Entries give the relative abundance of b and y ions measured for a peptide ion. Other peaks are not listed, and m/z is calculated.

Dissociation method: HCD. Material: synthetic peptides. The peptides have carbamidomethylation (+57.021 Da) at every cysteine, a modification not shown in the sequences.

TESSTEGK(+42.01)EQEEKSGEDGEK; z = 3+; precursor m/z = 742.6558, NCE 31
147.11	5	y_1
231.10	58	b_2
276.16	2	y_2
318.13	9	b_3
333.18	19	y_3
405.16	2	b_4
425.20	2	y_8^2
448.20	8	y_4
577.25	2	y_5
618.27	3	y_11^2
634.27	6	y_6
682.79	8	y_12^2
721.30	18	y_7
767.85	9	y_13^2
796.36	52	y_14^2
796.85	24	b_14^2
849.39	8	y_8
860.88	28	y_15^2
911.40	28	y_16^2
954.92	30	y_17^2
978.44	7	y_9
998.43	100	y_18^2
1062.96	4	y_19^2
1107.48	8	y_10
1235.54	6	y_11
1364.58	9	y_12
1591.71	2	y_14

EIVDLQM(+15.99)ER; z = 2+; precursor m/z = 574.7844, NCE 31
175.12	12	y_1
243.13	54	b_2
290.13	1	y_4^2
304.16	10	y_2
342.20	4	b_3
346.67	11	y_5^2
404.19	3	y_6^2
451.20	27	y_3
453.72	17	y_7^2
457.23	8	b_4
510.26	1	y_8^2
570.31	2	b_5
579.26	57	y_4
692.34	43	y_5
807.37	100	y_6
906.43	67	y_7
974.45	2	b_8

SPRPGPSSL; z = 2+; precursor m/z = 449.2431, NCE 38
132.10	54	y_1
185.09	5	b_2
219.13	33	y_2
296.66	6	b_6^2
341.19	32	b_3
403.22	8	y_4
495.27	100	b_5
557.29	6	y_6
592.32	4	b_6
679.35	29	b_7
713.39	10	y_7
766.38	16	b_8

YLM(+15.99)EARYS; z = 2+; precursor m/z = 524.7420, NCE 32
106.05	1	y_1
269.11	3	y_2
277.15	15	b_2
386.67	10	y_6^2
390.69	2	b_6^2
424.19	5	b_3
425.21	6	y_3
443.21	10	y_7^2
496.25	30	y_4
625.29	51	y_5
772.33	100	y_6
780.37	2	b_6
885.41	19	y_7

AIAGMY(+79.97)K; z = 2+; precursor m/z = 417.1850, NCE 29
147.11	2	y_1
185.13	23	b_2
256.17	1	b_3
390.14	27	y_2
521.18	11	y_3
578.20	32	y_4
649.24	100	y_5
762.33	2	y_6

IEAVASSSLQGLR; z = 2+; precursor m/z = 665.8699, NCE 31
175.12	13	y_1
243.13	62	b_2
314.17	61	b_3
345.22	8	y_3
413.24	6	b_4
473.28	6	y_4
484.28	1	b_5
586.37	4	y_5
673.40	12	y_6
760.43	23	y_7
847.46	56	y_8
918.50	100	y_9
1017.57	24	y_10
1088.61	42	y_11
1217.65	6	y_12

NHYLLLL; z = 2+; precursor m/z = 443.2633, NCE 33
132.10	63	y_1
245.19	18	y_2
252.11	53	b_2
415.17	69	b_3
528.26	100	b_4
641.34	59	b_5
754.42	6	b_6

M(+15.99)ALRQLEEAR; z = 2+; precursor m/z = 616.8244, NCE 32
175.12	7	y_1
219.08	1	b_2
246.16	20	y_2
375.20	4	y_3
504.24	1	y_4
543.31	1	y_9^2
617.33	100	y_5
745.38	3	y_6
858.45	2	b_7
987.49	6	b_8
1058.53	1	b_9

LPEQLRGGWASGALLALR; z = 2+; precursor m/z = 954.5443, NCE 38
175.12	100	y_1
211.14	17	b_2
288.20	17	y_2
340.19	14	b_3
359.24	14	y_3
468.25	25	b_4
472.32	11	y_4
581.33	4	b_5
585.41	7	y_5
626.83	20	b_12^2
662.34	42	b_13^2
664.38	9	y_13^2
713.47	15	y_7
718.89	12	b_14^2
720.93	9	y_14^2
737.43	20	b_6
775.43	3	b_15^2
784.95	44	y_15^2
800.50	23	y_8
849.48	3	y_16^2
851.47	3	b_8
871.54	28	y_9
898.00	14	y_17^2
1037.55	6	b_9
1057.62	17	y_10
1108.59	3	b_10
1114.64	24	y_11
1171.66	78	y_12
1252.64	4	b_12
1323.68	31	b_13
1436.76	12	b_14
1549.85	3	b_15

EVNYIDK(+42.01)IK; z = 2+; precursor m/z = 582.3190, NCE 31
147.11	13	y_1
229.12	18	b_2
260.20	12	y_2
343.16	13	b_3
411.24	3	y_6^2
430.30	21	y_3
506.22	6	b_4
545.33	95	y_4
658.41	100	y_5
821.48	48	y_6
935.52	85	y_7